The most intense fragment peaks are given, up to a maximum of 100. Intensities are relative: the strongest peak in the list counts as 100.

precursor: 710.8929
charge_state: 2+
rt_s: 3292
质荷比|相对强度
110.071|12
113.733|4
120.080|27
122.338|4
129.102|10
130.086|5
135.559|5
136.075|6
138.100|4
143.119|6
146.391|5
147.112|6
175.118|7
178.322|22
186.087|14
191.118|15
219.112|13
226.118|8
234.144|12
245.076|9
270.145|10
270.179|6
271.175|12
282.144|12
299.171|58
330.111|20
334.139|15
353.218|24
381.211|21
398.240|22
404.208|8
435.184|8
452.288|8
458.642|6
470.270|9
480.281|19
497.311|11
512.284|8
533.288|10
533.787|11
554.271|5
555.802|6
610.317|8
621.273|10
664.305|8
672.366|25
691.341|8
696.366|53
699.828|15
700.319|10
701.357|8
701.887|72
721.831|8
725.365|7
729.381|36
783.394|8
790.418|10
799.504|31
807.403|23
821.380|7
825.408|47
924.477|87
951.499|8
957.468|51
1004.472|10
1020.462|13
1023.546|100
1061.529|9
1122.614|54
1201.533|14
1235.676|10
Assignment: QGLVVVEPEHVSK
Match confidence: 99%
Elemental formula: C63H105N17O20
Calculated mass: 1419.7722 Da
Mass error: -0.7 ppm
Matched intensity: 53%
Specificity: one end was not made by the enzyme
Residues whose order the peaks leave open: Q1-G2, P8-E9, H10-V11
Interpreted peaks:
mz,ion
110.071,immonium H
129.102,y1-18
130.086,y1-17
147.112,y1
186.087,b2
234.144,y2
270.179,int. GLV
271.175,a3
282.144,b3-17
299.171,b3
381.211,b4-17
398.240,b4
470.270,y4
480.281,b5-17
497.311,b5
696.366,y6
701.887,precursor-18(2+)
807.403,y7-18
825.408,y7
924.477,y8
1023.546,y9
1122.614,y10

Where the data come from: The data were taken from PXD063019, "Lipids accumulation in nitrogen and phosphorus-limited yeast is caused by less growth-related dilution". Species listed for the study: Yarrowia lipolytica and Rhodotorula toruloides. Experimental condition: strain: IFO0880; material: cells; method: label-free data-dependent acquisition, Orbitrap Fusion Lumos. Proteolytic enzyme: trypsin. Which fragmentation method? HCD.